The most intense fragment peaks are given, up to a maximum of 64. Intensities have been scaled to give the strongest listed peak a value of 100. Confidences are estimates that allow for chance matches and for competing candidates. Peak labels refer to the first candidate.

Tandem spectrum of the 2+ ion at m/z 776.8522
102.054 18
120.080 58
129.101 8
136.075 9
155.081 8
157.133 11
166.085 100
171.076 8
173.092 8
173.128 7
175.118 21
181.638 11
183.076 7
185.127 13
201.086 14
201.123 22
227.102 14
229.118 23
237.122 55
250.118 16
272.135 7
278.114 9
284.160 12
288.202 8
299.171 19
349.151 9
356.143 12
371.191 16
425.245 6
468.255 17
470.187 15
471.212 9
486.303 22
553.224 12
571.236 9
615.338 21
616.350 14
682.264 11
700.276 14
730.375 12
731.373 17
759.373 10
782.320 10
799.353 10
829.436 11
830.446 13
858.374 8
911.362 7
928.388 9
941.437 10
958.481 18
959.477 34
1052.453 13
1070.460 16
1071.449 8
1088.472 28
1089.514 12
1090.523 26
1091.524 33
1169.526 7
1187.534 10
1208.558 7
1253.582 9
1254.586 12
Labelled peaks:
102.054: imm E
120.080: imm F
166.085: y1
173.128: a2
201.123: b2
237.122: y2
284.160: b3-18
356.143: internal PEE
371.191: b4-18
470.187: internal PEEN
571.236: internal PEENT
700.276: internal PEENTE
858.374: b8
1070.460: b10-18
1071.449: b10-17
1088.472: b10
1169.526: b11-18
1187.534: b11
Possible peptides:
* LSTSPEENTEVEAF | 90%
Elemental formula: C66H101N15O28
Theoretical neutral mass: 1551.6940 Da
Mass error: -2.7 ppm
Explained intensity: 41%
Bond coverage: 6 of 13
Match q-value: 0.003
Neutral mass: 1551.690 Da
Residues whose order the peaks leave open: L1-S2, T3-N8, T9-E10

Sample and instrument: The sample originates from Arabidopsis thaliana. The study asks how light and the E3 ligase COP1 control intron retention and nuclear detainment of intron-retained transcripts through the spliceosome during Arabidopsis seedling photomorphogenesis. For this proteomics part, tagged dominant cop1-6 suppressor proteins (DCS1–DCS6) were immunoprecipitated from overexpression lines, and co-purified proteins were identified to define the DCS interactomes and their links to the spliceosome. Sample details: genotype: DCS2 overexpression (YFP tag); treatment: immunoprecipitation bait DCS2 (YFP tag). Protein cleavage by trypsin. Instrument: Orbitrap Fusion; fragmentation: HCD.